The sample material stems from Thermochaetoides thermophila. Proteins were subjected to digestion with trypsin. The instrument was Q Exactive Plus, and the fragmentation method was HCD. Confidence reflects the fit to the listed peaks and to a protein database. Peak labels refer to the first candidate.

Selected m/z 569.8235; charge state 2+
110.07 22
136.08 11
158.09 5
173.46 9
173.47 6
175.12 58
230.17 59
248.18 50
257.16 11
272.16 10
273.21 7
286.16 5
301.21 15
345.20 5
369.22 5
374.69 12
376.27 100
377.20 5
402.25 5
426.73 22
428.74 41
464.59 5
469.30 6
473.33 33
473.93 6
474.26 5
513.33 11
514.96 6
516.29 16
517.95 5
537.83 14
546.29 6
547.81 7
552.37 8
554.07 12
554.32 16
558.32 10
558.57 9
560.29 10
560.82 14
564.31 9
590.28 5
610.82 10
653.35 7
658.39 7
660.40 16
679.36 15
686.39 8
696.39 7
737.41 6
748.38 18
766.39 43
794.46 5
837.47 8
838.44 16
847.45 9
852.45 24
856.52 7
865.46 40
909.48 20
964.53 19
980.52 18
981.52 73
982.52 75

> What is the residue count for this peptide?
The peptide is 8 residues long.

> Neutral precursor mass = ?
Subtract 1.00728 from the m/z and multiply the result by 2: 1137.632 Da.

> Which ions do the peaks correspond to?
y1 +R	175.12
y7	838.44
b1 +[TMT6plex]-A	301.21
b2 +T	402.25
b3 +N	516.29
b4 +Y	679.36
b5 +S	766.39
b6 +V	865.46
b7 +V	964.53
y1-NH3	158.09
y2-NH3	257.16
b5-H2O	748.38
b6-H2O	847.45
a1	273.21
a6	837.47
prec-H2O++	560.82
Y immonium	136.08
whole tag	230.17

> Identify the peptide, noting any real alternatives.
[TMT6plex]-ATNYSVVR - 99%